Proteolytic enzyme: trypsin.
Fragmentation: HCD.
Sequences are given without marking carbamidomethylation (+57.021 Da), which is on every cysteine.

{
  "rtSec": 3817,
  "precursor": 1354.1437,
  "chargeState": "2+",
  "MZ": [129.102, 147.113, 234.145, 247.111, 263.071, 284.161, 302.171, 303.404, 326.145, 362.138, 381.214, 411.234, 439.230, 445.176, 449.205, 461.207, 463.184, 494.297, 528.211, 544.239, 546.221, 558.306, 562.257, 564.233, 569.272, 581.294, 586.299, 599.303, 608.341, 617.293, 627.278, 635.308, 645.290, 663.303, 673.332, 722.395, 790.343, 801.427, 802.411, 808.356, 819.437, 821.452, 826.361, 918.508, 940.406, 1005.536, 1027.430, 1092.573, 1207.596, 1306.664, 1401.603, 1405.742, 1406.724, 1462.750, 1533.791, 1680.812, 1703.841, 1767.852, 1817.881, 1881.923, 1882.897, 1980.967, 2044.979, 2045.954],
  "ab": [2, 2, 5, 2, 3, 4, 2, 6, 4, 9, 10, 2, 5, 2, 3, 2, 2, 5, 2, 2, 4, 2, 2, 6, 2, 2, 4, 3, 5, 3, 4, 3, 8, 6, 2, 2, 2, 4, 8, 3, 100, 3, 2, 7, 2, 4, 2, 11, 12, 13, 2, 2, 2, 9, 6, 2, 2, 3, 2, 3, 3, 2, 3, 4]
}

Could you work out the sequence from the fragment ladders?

The precursor is at m/z 1354.1437, its charge is 2+, and its neutral mass is 2706.273 Da.

In the y series, reading runs from the C-terminus and begins at water plus a proton (19.018):
y1 147.113: +128.095 = K
y2 234.145: +87.032 = S
y3 381.214: +147.069 = F
y4 494.297: +113.083 = L/I
y5 608.341: +114.044 = N
y7 819.437: +211.096 = perhaps N + P (order unknown)
y8 918.508: +99.071 = V
y9 1005.536: +87.028 = S
y10 1092.573: +87.037 = S
y11 1207.596: +115.023 = D
y12 1306.664: +99.068 = V
y13 1405.742: +99.078 = V
y14 1462.750: +57.008 = G
y15 1533.791: +71.041 = A
y16 1680.812: +147.021 = M(+15.99)
y17 1767.852: +87.040 = S
The gap from the last y ion to the whole peptide (MH+) is 939.43, which corresponds to an unassigned stretch

b ladder from the N-terminus, baseline proton = 1.007:
b? 302.171: +301.164 = an unassigned stretch
b? 449.205: +147.034 = M(+15.99)
b? 564.233: +115.028 = D
b? 663.303: +99.070 = V
b? 826.361: +163.058 = Y
b? 940.406: +114.045 = N
b? 1027.430: +87.024 = S
b? 1401.603: +374.173 = an unassigned stretch

Combined: {301.164}M[+15.9949]DVYNSM[+15.9949]AGVVDSSV{211.096}NLFSK. These steps give only the mass of each gap. Mass does not tell L from I, so L stands for either.

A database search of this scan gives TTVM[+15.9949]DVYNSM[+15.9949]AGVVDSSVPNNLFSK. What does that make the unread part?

301.164 Da is TTV, whose residues add up to 301.164.
211.096 Da is PN, whose residues add up to 211.096.
Peptide mass: 2706.252 Da (calculated).

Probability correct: 90%
Fragment assignments: 147.113 is y1, 234.145 is y2, 381.214 is y3, 494.297 is y4, 608.341 is y5, 819.437 is y7, 918.508 is y8, 1005.536 is y9, 1092.573 is y10, 1207.596 is y11, 1306.664 is y12, 1405.742 is y13, 1462.750 is y14, 1533.791 is y15, 1680.812 is y16, 1767.852 is y17, 2044.979 is y19, 302.171 is b3, 449.205 is b4, 564.233 is b5, 663.303 is b6, 826.361 is b7, 940.406 is b8, 1027.430 is b9, 1401.603 is b13, 129.102 is y1-H2O, 801.427 is y7-H2O, 802.411 is y7-NH3, 1980.967 is y19-CH4SO, 284.161 is b3-H2O, 546.221 is b5-H2O, 599.303 is b6-CH4SO, 645.290 is b6-H2O, 808.356 is b7-H2O, 635.308 is a6, 247.111 is internal VM[+15.9949], 263.071 is internal M[+15.9949]D, 326.145 is internal PNN, 362.138 is internal VM[+15.9949]D, 439.230 is internal PNNL, 461.207 is internal VM[+15.9949]DV, 463.184 is internal TVM[+15.9949]D, 586.299 is internal PNNLF, 673.332 is internal PNNLFS